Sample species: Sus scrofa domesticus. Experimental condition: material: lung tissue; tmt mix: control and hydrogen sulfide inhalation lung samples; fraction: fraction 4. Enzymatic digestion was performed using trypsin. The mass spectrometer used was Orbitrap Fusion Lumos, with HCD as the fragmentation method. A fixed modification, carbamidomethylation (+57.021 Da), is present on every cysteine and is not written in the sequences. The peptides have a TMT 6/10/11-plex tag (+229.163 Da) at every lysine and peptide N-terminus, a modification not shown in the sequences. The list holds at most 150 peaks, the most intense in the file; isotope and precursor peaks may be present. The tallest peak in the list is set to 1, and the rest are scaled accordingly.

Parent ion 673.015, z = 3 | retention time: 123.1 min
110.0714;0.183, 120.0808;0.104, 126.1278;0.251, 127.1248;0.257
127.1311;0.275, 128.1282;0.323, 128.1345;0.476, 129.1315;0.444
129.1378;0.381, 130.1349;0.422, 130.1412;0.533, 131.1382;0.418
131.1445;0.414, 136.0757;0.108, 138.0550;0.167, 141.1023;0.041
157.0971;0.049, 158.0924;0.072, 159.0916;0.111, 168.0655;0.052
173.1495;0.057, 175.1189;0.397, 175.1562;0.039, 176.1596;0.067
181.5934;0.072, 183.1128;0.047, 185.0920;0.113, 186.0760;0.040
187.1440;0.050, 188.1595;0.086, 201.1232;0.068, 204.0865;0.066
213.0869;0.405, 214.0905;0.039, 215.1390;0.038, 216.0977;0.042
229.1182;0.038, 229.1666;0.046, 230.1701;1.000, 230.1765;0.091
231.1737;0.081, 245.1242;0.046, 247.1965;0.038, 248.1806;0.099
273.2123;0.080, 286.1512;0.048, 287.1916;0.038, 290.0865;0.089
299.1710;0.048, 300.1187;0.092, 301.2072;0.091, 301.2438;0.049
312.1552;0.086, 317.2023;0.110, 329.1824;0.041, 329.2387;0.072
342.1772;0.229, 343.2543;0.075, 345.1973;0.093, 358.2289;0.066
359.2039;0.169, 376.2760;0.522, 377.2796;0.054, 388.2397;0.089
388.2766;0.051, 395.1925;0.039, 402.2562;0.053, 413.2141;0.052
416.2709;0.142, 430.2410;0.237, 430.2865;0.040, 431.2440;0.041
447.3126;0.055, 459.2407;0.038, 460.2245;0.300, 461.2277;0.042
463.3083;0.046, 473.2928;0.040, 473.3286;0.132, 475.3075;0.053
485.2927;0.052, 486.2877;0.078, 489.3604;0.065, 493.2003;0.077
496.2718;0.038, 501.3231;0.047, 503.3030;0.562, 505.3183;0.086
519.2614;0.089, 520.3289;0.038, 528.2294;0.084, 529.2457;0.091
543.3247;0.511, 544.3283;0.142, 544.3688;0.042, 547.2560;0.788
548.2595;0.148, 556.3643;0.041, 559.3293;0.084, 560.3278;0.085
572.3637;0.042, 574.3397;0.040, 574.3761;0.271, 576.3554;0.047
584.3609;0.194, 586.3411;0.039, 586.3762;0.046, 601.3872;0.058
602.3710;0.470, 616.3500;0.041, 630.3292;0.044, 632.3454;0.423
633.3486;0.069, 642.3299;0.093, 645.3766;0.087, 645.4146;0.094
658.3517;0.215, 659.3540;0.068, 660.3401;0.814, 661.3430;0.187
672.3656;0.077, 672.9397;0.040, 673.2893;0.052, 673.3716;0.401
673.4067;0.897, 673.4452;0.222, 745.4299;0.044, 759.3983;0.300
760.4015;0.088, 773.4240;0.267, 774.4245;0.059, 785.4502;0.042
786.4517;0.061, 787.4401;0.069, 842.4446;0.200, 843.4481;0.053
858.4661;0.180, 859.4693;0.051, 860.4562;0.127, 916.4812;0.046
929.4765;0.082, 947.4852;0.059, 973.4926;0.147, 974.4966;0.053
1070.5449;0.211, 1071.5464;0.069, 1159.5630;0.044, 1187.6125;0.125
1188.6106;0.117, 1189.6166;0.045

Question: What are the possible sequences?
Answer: DDSIISSPDVTDIAPSR [almost certain]

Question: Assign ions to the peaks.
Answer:
175.1189	y1
359.2039	y3
430.2410	y4
543.3247	y5
658.3517	y6
759.3983	y7
858.4661	y8
973.4926	y9
1070.5449	y10
345.1973	b1
460.2245	b2
547.2560	b3
660.3401	b4
773.4240	b5
860.4562	b6
947.4852	b7
1159.5630	b9
158.0924	y1-NH3
245.1242	y2-NH3
342.1772	y3-NH3
413.2141	y4-NH3
529.2457	b3-H2O
642.3299	b4-H2O
842.4446	b6-H2O
929.4765	b7-H2O
317.2023	a1
519.2614	a3
632.3454	a4
745.4299	a5
157.0971	int SP-CO
183.1128	int SI-H2O
185.0920	int SP
201.1232	int SI
213.0869	int PD
229.1182	int DI
300.1187	int SPD
312.1552	int PDV
528.2294	int PDVTD
230.1701	cleaved tag
126.1278	tag reporter
127.1248	tag reporter
127.1311	tag reporter
128.1282	tag reporter
128.1345	tag reporter
129.1315	tag reporter
129.1378	tag reporter
130.1349	tag reporter
130.1412	tag reporter
131.1382	tag reporter
131.1445	tag reporter
214.0905	int PD M+1
231.1737	cleaved tag M+1
431.2440	y4 M+1
461.2277	b2 M+1
544.3283	y5 M+1
548.2595	b3 M+1
633.3486	a4 M+1
659.3540	y6 M+1
661.3430	b4 M+1
760.4015	y7 M+1
774.4245	b5 M+1
843.4481	b6-H2O M+1
859.4693	y8 M+1
974.4966	y9 M+1
1071.5464	y10 M+1

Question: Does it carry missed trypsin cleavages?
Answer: Zero.

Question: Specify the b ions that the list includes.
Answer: b1, b2, b3, b4, b5, b6, b7 and b9.

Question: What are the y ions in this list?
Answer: y1, y3, y4, y5, y6, y7, y8, y9 and y10.

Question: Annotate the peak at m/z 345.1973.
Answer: The peak at m/z 345.1973 comes from b1, that is, the first residue (D), charge 1+.